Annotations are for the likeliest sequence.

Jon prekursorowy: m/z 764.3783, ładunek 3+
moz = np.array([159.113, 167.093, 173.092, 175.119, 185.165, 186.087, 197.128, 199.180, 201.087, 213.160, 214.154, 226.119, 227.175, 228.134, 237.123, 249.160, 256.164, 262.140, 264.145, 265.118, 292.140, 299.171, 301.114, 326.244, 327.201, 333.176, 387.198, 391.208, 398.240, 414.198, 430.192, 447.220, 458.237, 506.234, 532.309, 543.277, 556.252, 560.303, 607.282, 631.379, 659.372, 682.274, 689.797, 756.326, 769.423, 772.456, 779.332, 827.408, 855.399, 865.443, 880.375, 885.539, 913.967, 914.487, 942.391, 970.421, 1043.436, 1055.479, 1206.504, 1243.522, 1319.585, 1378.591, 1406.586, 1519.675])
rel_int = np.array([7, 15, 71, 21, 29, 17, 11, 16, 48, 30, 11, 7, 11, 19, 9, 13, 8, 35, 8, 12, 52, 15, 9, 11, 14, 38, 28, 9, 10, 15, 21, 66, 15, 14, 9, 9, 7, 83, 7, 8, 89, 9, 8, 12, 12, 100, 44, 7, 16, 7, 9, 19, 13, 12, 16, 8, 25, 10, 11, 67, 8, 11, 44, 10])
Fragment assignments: 262.140: y2, 333.176: y3, 167.093: y3++, 447.220: y4, 560.303: y5, 659.372: y6, 772.456: y7, 885.539: y8, 865.443: y15++, 913.967: y16++, 201.087: b2, 756.326: b6, 855.399: b7, 970.421: b8, 1243.522: b11, 1406.586: b12, 1519.675: b13, 430.192: y4-NH3, 543.277: y5-NH3, 173.092: a2, 827.408: a7, 1378.591: a12, 185.165: internal IV-CO, 186.087: internal NA, 199.180: internal II-CO, 213.160: internal IV, 227.175: internal II, 228.134: internal LN, 237.123: internal YT-CO, 264.145: internal PH(+57.02)-CO, 265.118: internal YT, 292.140: internal PH(+57.02), 299.171: internal LNA, 301.114: internal NAD, 326.244: internal IIV, 327.201: internal VLN, 391.208: internal PH(+57.02)V, 398.240: internal VLNA, 414.198: internal LNAD, 506.234: internal PH(+57.02)VD, 556.252: internal YTPH(+57.02), 607.282: internal PH(+57.02)VDT
First choice: AEYTPH(+57.02)VDTGDYIIVLNADK [0.90]
Formula: C102H155N25O35; Cleavages seen: 14 of 19; Protein match: Large ribosomal subunit protein uL13 (rplM, P0AA12); Location: 42-61; Neutral mass: 2290.113 Da; Residues whose order the peaks leave open: A1-E2, Y3-T4, T9-D11, D19-K20

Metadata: The sample comes from Escherichia coli. The peptides come from proteins digested with trypsin. Instrument = Q Exactive; fragmentation = HCD.